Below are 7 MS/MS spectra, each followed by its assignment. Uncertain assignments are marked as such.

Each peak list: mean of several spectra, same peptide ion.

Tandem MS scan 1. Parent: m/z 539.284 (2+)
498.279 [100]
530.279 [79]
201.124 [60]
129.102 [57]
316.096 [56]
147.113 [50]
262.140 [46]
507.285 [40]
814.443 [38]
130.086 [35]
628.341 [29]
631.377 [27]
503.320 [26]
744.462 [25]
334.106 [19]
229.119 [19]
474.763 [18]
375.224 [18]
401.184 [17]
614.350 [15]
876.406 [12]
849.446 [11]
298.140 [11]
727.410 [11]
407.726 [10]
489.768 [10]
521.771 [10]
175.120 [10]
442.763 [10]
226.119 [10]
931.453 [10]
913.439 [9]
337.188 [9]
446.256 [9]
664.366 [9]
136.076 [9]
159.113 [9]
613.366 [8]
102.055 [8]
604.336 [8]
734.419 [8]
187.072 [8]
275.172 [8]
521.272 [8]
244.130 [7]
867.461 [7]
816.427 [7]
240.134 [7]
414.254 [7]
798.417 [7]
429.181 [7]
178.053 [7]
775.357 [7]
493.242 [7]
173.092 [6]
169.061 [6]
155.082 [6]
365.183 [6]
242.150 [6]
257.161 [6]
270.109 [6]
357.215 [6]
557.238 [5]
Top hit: EGM(ox)IQKIDK
Assignment confidence: almost certain, 99%
Other possibilities: none close
Annotation: 102.06 -> a1, 129.10 -> y1-H2O, 130.09 -> y1-NH3, 147.11 -> y1, 169.06 -> b2-H2O, 187.07 -> b2, 201.12 -> int ID-CO, 229.12 -> int ID, 242.15 -> int IQ, 244.13 -> y2-H2O, 257.16 -> int QK, 262.14 -> y2, 270.11 -> b3-CH4SO, 316.10 -> b3-H2O, 334.11 -> b3, 357.22 -> y3-H2O, 375.22 -> y3, 414.25 -> y7-CH4SO²⁺, 429.18 -> b4-H2O, 442.76 -> y8-CH4SO²⁺, 446.26 -> y7²⁺, 474.76 -> y8²⁺, 503.32 -> y4, 507.29 -> precursor-CH4SO²⁺, 530.28 -> precursor-H2O²⁺, 557.24 -> b5-H2O, 613.37 -> y5-H2O, 614.35 -> y5-NH3, 631.38 -> y5, 744.46 -> y6, 798.42 -> b7-H2O, 816.43 -> b7, 867.46 -> b8-CH4SO, 913.44 -> b8-H2O, 931.45 -> b8

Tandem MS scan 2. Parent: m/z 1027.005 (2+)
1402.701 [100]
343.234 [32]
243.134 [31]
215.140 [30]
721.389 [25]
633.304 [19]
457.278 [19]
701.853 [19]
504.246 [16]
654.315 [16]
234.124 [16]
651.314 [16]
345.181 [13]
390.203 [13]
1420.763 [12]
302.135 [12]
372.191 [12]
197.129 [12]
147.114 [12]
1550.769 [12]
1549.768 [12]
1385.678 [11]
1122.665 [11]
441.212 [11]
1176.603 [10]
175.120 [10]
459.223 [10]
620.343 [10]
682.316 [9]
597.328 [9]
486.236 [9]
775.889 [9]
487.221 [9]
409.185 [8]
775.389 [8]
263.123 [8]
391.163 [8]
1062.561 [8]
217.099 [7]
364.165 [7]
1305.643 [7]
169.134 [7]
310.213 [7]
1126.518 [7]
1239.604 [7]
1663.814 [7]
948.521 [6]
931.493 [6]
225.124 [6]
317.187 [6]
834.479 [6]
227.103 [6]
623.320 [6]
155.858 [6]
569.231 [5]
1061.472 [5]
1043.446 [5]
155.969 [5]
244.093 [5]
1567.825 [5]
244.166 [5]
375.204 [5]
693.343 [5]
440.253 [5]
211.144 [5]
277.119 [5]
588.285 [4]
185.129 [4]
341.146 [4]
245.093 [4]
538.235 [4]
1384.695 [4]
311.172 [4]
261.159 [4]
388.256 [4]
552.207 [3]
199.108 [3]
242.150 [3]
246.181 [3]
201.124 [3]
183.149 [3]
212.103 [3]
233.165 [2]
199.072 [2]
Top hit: ELFNFPENNNITYNPVK
Assignment confidence: almost certain, 99%
Other possibilities: none close
Annotation: 147.11 -> y1, 169.13 -> int PV-CO, 197.13 -> int PV, 199.11 -> int PE-CO, 212.10 -> int NP, 215.14 -> a2, 225.12 -> b2-H2O, 227.10 -> int PE, 233.17 -> int LF-CO, 243.13 -> b2, 244.09 -> int EN, 246.18 -> y2, 261.16 -> int LF, 311.17 -> int NPV, 341.15 -> int PEN, 343.23 -> y3, 372.19 -> b3-H2O, 375.20 -> int LFN, 390.20 -> b3, 409.19 -> int FNF, 440.25 -> y4-NH3, 457.28 -> y4, 486.24 -> b4-H2O, 487.22 -> b4-NH3, 504.25 -> b4, 569.23 -> int PENNN, 620.34 -> y5, 623.32 -> a5, 633.30 -> b5-H2O, 651.31 -> b5, 682.32 -> int PENNNI, 693.34 -> y12-NH3²⁺, 701.85 -> y12²⁺, 721.39 -> y6, 775.39 -> y13²⁺, 775.89 -> y13²⁺ iso1, 834.48 -> y7, 931.49 -> y8-NH3, 948.52 -> y8, 1062.56 -> y9, 1176.60 -> y10, 1305.64 -> y11, 1384.70 -> y12-H2O, 1385.68 -> y12-NH3, 1402.70 -> y12, 1549.77 -> y13, 1550.77 -> y13 iso1, 1663.81 -> y14

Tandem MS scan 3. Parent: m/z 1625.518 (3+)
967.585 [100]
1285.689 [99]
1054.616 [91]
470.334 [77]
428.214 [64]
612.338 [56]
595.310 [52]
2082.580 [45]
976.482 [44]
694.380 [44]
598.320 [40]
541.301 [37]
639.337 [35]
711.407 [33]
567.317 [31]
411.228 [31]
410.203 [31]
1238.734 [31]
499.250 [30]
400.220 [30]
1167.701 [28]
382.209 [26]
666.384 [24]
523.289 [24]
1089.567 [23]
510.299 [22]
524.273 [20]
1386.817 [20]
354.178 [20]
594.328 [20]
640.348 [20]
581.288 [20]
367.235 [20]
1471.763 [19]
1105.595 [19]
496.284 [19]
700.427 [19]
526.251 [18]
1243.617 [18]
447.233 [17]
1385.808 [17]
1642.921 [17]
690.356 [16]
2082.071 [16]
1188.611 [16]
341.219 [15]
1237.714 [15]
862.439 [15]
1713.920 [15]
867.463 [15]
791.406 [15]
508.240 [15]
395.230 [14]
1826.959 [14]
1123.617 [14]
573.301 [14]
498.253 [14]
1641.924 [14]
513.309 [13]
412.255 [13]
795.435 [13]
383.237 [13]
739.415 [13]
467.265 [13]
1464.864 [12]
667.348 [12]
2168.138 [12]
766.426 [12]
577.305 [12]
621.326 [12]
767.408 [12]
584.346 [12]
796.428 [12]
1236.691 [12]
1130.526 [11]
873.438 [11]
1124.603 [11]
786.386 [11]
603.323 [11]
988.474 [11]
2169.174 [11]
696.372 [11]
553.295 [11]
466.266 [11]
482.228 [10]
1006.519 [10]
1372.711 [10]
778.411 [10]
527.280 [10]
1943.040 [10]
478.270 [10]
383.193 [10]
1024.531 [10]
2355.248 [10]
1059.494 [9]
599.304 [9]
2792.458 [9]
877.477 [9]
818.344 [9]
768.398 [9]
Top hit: EANLIAVPGC(cam)YPTAAQLALKPLIDADLLDLN(deam)QWPVINATSGVSGAGR
Assignment confidence: more likely than not, 75%
Other possibilities: EANLIAVPGC(cam)YPTAAQ(deam)LALKPLIDADLLDLNQWPVINATSGVSGAGR, less likely, 10%
Too few site-determining ions to place the modification firmly.
Annotation, assuming the first: 341.22 -> int NLI, 400.22 -> a4, 410.20 -> b4-H2O, 412.26 -> int ANLI, 428.21 -> b4, 447.23 -> y5, 510.30 -> int PLIDA, 513.31 -> a5, 523.29 -> b5-H2O, 524.27 -> b5-NH3, 541.30 -> b5, 584.35 -> a6, 594.33 -> b6-H2O, 595.31 -> b6-NH3, 603.32 -> y7, 612.34 -> b6, 690.36 -> y8, 694.38 -> b7-NH3, 711.41 -> b7, 791.41 -> y9, 862.44 -> y10, 976.48 -> y11, 1089.57 -> y12, 1285.69 -> y14, 1471.76 -> y15, 2082.58 -> y40²⁺

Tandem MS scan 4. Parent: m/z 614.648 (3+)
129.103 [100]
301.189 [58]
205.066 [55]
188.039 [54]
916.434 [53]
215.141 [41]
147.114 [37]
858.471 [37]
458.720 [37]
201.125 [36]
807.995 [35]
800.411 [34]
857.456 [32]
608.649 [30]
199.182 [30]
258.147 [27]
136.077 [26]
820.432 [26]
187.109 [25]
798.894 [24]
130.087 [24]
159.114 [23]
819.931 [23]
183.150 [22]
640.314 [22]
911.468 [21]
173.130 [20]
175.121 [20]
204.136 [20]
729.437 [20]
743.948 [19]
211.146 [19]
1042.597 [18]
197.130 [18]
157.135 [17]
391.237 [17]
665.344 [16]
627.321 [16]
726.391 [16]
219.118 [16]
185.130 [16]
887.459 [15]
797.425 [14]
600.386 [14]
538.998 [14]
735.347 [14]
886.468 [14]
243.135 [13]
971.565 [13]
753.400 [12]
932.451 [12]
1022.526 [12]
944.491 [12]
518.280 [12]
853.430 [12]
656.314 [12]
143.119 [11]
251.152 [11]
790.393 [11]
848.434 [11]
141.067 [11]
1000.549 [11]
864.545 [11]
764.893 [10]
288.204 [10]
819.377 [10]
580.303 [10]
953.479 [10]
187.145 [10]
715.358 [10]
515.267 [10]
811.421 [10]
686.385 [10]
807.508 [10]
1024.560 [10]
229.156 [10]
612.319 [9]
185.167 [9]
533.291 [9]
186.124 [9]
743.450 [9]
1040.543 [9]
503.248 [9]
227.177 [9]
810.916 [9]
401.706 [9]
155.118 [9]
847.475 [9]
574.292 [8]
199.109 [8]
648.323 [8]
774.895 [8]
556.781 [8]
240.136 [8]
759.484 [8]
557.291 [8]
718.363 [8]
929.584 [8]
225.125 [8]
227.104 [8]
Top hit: ELAQLREAEHFWQGK
Assignment confidence: almost certain, 99%
Other possibilities: none close
Annotation: 129.10 -> y1-H2O, 130.09 -> y1-NH3, 147.11 -> y1, 186.12 -> y2-H2O, 187.11 -> y2-NH3, 204.14 -> y2, 215.14 -> a2, 225.13 -> b2-H2O, 243.14 -> b2, 401.71 -> y6²⁺, 518.28 -> y4, 580.30 -> b10-H2O²⁺, 608.65 -> precursor-H2O³⁺, 648.32 -> y5-NH3, 665.34 -> y5, 764.89 -> y12²⁺, 800.41 -> y13²⁺, 810.92 -> b13-H2O²⁺, 811.42 -> b13-H2O²⁺ iso1, 848.43 -> b14²⁺, 1022.53 -> b9-H2O, 1040.54 -> b9

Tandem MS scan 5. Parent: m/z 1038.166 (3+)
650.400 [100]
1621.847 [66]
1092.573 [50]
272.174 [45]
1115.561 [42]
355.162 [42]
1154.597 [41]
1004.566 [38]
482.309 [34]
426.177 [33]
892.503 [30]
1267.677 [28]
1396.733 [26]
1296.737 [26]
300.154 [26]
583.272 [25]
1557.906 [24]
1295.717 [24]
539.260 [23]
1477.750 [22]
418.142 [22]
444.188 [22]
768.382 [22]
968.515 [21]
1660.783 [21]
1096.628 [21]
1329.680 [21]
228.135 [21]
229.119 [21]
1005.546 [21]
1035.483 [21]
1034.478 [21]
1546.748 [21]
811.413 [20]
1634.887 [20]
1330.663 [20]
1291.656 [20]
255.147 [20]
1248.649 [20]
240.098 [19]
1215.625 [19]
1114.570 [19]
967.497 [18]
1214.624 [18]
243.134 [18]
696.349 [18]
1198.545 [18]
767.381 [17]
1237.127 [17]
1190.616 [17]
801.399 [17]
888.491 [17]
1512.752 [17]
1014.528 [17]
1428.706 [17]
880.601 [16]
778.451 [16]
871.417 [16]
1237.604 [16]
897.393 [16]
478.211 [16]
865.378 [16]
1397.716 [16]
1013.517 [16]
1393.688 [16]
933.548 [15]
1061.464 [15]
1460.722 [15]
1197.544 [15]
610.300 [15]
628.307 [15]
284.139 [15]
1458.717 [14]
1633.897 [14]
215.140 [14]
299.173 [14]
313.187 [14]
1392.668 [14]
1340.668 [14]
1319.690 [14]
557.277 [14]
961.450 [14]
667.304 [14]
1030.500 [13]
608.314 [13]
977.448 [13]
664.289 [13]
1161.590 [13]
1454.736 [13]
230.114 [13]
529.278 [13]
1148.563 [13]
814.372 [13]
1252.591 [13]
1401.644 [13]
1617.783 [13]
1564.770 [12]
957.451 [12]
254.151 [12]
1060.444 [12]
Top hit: EQWLAGEFC(cam)EQLPQELDFNQPAPLPR
Assignment confidence: almost certain, 99%
Other possibilities: none close
Annotation: 230.11 -> a2, 240.10 -> b2-H2O, 255.15 -> y2-NH3, 272.17 -> y2, 355.16 -> int PQE, 418.14 -> int C(cam)EQ, 426.18 -> b3-H2O, 444.19 -> b3, 482.31 -> y4, 529.28 -> a4, 539.26 -> b4-H2O, 557.28 -> b4, 583.27 -> int PQELD, 610.30 -> b5-H2O, 628.31 -> b5, 650.40 -> y6, 667.30 -> b6-H2O, 778.45 -> y7, 811.41 -> y14²⁺, 814.37 -> b7, 892.50 -> y8, 961.45 -> b8, 1154.60 -> y10, 1214.62 -> y20²⁺, 1267.68 -> y11, 1396.73 -> y12, 1397.72 -> y12 iso1, 1621.85 -> y14

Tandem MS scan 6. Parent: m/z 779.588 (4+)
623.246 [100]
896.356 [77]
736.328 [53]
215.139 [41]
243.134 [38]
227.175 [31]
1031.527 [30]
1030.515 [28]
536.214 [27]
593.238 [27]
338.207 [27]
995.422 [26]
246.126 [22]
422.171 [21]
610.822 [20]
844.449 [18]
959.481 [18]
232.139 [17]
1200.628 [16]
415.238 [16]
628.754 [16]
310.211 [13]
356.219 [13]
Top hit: ELIADSVEYMVNAHC(cam)ADAMVC(cam)ISNC(cam)DK
Assignment confidence: highly likely, 90%
Other possibilities: none close
Annotation: 215.14 -> a2, 227.18 -> int LI, 243.13 -> b2, 338.21 -> b3-H2O, 356.22 -> b3, 422.17 -> y3, 536.21 -> y4, 623.25 -> y5, 736.33 -> y6, 896.36 -> y7, 995.42 -> y8

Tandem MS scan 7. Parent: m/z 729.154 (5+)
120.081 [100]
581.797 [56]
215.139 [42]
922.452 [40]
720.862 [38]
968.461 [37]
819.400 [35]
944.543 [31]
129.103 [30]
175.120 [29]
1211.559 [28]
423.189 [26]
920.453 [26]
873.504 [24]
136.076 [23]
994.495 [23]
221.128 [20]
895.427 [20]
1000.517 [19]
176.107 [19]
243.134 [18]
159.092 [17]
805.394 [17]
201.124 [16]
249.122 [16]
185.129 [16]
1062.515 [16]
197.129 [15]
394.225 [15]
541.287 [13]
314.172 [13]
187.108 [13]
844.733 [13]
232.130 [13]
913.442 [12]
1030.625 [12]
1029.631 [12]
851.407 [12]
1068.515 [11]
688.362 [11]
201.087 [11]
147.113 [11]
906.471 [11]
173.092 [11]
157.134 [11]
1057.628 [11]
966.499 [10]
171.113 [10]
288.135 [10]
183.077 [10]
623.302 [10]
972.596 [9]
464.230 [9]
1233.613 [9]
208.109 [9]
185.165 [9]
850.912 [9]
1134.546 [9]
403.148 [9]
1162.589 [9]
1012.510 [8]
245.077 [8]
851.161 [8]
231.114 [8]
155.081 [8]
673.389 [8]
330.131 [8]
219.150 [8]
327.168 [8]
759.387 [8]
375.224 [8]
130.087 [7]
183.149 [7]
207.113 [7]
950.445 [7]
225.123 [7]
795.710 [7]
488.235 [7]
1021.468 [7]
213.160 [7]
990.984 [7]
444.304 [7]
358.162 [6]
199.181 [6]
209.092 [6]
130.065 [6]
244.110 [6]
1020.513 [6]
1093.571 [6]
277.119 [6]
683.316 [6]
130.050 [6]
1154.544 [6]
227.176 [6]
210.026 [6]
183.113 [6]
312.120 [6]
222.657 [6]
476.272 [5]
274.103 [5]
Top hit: ELVGERDNVVFSC(cam)GVHPLNQNDPYDVEDLRR
Assignment confidence: highly likely, 90%
Other possibilities: none close
Annotation: 120.08 -> immonium F, 136.08 -> immonium Y, 175.12 -> y1, 215.14 -> a2, 222.66 -> y3²⁺, 225.12 -> b2-H2O, 243.13 -> b2, 358.16 -> int EDL, 394.23 -> y6²⁺, 444.30 -> y3, 581.80 -> y9²⁺, 895.43 -> b8-H2O, 913.44 -> b8, 922.45 -> y15²⁺, 990.98 -> y16²⁺, 994.50 -> b9-H2O, 1012.51 -> b9, 1093.57 -> b10-H2O, 1162.59 -> y9

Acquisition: The sample is from Escherichia coli. MS/MS fragmentation: HCD.